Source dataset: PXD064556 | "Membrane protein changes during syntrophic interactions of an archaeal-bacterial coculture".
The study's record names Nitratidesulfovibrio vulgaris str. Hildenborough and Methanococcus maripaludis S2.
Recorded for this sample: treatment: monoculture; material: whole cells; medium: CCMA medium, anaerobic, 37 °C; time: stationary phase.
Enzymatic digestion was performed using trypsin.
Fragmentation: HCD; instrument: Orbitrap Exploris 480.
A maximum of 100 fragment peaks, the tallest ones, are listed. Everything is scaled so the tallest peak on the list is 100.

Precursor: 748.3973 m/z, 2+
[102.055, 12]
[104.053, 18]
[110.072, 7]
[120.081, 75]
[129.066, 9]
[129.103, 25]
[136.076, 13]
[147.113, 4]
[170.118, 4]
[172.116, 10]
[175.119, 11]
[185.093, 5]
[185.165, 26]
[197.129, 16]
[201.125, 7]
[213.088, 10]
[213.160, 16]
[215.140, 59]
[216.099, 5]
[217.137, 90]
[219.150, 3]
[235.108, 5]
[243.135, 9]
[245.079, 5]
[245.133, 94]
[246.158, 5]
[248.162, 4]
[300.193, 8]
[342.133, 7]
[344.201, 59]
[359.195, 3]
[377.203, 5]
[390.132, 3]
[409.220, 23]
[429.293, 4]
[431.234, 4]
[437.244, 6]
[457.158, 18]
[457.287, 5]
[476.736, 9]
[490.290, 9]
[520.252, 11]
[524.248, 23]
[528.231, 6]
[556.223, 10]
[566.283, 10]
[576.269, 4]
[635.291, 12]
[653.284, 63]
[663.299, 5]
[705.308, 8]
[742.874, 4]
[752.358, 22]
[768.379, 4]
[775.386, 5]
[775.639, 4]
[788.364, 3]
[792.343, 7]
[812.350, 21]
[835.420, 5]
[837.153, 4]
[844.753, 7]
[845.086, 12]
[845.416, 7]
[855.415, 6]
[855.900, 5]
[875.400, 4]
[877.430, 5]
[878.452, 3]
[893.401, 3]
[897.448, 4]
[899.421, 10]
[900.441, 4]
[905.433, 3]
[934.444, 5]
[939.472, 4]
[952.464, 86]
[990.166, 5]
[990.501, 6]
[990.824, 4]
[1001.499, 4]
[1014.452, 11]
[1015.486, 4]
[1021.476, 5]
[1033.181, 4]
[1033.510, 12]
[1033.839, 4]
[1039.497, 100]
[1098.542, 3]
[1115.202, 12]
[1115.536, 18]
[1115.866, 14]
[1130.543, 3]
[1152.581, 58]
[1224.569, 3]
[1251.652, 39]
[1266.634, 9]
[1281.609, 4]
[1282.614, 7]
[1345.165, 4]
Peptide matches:
#1 MIVISPSDYLETK (fairly high)
Elemental formula: C67H110N14O22S
Precursor mass error: +10.7 ppm
Intensity explained: 55%
Bonds covered: 10 of 12
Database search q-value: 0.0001
Taxon: Methanococcus maripaludis
Residues the ladder does not order: M1-I2, D8-Y9
Assignments:
mz,ion
1039.50,y9
245.13,b2
217.14,a2
952.46,y8
215.14,internal-LE-CO
344.20,b3
1152.58,y10
1251.65,y11
185.17,internal-IV-CO
129.10,y1-H2O
104.05,imm(M)
213.16,internal-IV
136.08,imm(Y)
102.06,imm(E)
520.25,y9++
476.74,y8++
490.29,y4
243.14,internal-LE
300.19,internal-VIS
705.31,internal-PSDYLE
201.13,internal-IS
855.42,y7
185.09,internal-SP
457.29,b4
377.20,y3
768.38,y6
576.27,internal-PSDYL
429.29,a4
147.11,y1
248.16,y2
359.20,y3-H2O